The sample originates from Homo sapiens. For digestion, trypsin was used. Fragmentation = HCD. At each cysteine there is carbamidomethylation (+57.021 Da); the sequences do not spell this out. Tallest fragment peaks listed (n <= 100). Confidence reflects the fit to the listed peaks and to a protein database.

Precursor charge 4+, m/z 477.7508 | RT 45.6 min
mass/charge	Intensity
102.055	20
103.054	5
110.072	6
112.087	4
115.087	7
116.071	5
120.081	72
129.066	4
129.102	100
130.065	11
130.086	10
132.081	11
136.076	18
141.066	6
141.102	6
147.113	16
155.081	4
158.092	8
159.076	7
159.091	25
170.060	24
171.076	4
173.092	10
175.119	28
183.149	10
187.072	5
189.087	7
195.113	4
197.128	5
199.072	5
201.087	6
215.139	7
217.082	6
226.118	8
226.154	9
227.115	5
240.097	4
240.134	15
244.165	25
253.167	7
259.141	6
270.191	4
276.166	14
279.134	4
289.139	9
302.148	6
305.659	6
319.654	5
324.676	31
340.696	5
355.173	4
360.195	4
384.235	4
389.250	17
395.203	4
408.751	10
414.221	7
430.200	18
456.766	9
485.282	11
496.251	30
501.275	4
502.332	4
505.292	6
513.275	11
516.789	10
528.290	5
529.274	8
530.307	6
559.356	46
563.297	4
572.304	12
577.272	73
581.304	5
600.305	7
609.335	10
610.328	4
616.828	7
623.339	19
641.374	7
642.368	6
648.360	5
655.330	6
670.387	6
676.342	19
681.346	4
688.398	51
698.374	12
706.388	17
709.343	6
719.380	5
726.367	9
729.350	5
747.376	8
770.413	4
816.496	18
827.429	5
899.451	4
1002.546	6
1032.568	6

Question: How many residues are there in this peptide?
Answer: Number of residues: 17.

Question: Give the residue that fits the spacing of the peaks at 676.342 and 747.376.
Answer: With a residue mass of 71.037, alanine (A) matches the gap of 71.034.

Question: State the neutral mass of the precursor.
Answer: The value is 1906.974 Da, the product of (m/z − 1.00728) and 4.

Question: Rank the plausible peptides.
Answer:
* FGRTDVAESEKEGLLTR, almost certain

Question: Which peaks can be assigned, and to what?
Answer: E immonium at 102.06, R-NH3 immonium at 112.09, F immonium at 120.08, y1-NH3 at 158.09, y1 at 175.12, y2-NH3 at 259.14, y2 at 276.17, b5^2+ at 289.14, y3 at 389.25, y7^2+ at 408.75, b8-NH3^2+ at 430.20, y4 at 502.33, y9^2+ at 516.79, y5 at 559.36, y10-H2O^2+ at 572.30, b5 at 577.27, y10^2+ at 581.30, y11^2+ at 616.83, y6-H2O at 670.39, b6 at 676.34, y6 at 688.40, a7 at 719.38, b7 at 747.38, y7 at 816.50, y9 at 1032.57

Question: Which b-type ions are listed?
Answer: b5, b6 and b7.

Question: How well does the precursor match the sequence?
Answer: Against the calculated m/z of 477.7510, the error is -0.4 ppm.